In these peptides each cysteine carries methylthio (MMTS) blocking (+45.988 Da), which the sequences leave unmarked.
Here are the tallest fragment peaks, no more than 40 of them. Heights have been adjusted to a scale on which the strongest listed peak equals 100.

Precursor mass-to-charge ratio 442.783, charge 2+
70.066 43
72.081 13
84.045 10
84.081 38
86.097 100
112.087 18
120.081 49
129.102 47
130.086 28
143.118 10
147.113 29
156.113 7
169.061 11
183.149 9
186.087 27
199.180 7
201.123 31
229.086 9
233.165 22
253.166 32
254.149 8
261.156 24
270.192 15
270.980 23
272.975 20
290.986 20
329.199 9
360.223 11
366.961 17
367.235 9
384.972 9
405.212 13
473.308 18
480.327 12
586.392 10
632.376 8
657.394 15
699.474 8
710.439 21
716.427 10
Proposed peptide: ANLLLVNK - almost certain, 99%
PTMs: none
Calculated monoisotopic mass: 883.5491 Da
Explained intensity: 44%
Cleavages seen: 6 of 7
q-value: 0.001
Protein: Large subunit GTPase 1 (LSG1, P53145)
Residues: 230-237
Organism: Saccharomyces cerevisiae
Stretches of unproven order: A1-N2
Assignments:
70.066 43 none
72.081 13 Imm-V
84.045 10 none
84.081 38 Imm-K-NH3
86.097 100 Imm-L/I
112.087 18 none
120.081 49 none
129.102 47 y1-H2O
130.086 28 y1-NH3
143.118 10 none
147.113 29 y1
156.113 7 none
169.061 11 b2-NH3
183.149 9 none
186.087 27 b2
199.180 7 none
201.123 31 none
229.086 9 none
233.165 22 none
253.166 32 none
254.149 8 none
261.156 24 y2
270.192 15 none
270.980 23 none
272.975 20 none
290.986 20 none
329.199 9 none
360.223 11 y3
366.961 17 none
367.235 9 none
384.972 9 none
405.212 13 none
473.308 18 y4
480.327 12 none
586.392 10 y5
632.376 8 none
657.394 15 none
699.474 8 y6
710.439 21 none
716.427 10 none

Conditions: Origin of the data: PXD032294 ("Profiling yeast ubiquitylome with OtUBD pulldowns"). The origin of the sample is Saccharomyces cerevisiae. Recorded for this sample: material: whole cell lysate, affinity pulldown eluate; medium: YPD; time: mid-exponential phase. Enzyme used for proteolysis: trypsin. Measured on Q Exactive.